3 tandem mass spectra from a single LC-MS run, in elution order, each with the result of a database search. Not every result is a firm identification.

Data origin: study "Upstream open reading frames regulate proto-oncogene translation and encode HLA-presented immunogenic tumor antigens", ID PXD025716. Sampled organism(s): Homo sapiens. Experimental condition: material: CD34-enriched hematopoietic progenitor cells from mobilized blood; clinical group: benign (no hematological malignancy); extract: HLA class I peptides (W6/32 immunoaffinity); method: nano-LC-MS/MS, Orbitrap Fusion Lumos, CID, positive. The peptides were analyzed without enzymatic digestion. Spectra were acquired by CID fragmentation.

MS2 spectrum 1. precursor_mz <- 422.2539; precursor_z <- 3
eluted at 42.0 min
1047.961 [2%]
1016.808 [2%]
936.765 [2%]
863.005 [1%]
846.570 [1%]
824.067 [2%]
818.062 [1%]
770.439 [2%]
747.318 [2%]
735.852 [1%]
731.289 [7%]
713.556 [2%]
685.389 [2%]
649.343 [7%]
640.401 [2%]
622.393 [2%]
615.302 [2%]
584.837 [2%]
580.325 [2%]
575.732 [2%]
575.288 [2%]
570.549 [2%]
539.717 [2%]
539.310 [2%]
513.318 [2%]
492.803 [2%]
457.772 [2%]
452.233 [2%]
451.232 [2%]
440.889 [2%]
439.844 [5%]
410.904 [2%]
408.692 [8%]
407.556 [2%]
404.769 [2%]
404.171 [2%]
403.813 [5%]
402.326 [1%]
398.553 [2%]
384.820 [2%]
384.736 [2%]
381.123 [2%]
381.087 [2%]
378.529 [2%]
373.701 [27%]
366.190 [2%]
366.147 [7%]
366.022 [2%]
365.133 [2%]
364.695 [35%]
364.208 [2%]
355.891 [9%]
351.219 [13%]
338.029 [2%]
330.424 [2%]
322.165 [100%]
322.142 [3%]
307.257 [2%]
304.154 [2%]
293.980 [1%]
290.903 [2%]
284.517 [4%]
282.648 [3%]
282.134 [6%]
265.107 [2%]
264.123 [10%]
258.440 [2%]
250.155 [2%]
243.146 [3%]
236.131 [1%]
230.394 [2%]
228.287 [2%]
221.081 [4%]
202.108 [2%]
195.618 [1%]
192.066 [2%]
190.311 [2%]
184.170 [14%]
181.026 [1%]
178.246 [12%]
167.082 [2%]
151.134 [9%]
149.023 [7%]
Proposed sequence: unknown
Measured neutral mass: 1263.740 Da

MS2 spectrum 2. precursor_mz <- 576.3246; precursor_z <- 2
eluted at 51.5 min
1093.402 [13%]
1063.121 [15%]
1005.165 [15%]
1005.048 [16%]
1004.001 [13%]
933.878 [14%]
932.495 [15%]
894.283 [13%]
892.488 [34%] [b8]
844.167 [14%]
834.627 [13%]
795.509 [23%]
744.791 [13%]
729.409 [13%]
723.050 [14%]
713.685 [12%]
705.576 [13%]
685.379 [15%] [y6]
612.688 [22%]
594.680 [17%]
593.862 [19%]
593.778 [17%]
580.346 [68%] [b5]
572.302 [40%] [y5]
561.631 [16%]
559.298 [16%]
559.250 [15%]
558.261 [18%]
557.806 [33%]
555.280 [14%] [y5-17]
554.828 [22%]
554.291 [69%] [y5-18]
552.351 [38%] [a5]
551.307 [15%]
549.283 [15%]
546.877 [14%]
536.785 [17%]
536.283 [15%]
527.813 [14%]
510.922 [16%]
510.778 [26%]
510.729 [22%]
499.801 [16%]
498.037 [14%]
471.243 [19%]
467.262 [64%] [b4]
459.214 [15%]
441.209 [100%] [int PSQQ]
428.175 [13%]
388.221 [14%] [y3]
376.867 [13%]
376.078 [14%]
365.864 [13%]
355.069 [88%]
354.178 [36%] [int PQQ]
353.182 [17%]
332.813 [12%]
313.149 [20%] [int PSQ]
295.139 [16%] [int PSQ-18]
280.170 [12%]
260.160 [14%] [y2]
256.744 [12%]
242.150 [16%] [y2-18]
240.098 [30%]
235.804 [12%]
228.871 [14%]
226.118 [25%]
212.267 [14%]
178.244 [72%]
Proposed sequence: LPQQLPSQQL
Confidence: highly likely
Alternative assignments: none
Mods: none
Explained intensity: 36%
Protein match: La-related protein 1 (LARP1, Q6PKG0)
Measured neutral mass: 1150.635 Da
Residues the ladder does not order: L1-Q4, P6-S7, Q9-L10

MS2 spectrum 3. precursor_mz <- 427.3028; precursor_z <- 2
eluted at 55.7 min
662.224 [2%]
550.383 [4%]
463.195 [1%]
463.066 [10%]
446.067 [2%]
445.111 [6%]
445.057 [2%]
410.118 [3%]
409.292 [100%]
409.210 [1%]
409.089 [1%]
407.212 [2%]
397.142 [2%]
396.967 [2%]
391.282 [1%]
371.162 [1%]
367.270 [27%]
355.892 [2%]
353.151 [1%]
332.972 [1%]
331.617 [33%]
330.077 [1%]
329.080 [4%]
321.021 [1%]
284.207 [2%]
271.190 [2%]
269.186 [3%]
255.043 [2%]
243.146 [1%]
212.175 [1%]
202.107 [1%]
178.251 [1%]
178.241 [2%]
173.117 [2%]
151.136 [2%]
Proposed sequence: no confident match
Measured neutral mass: 852.591 Da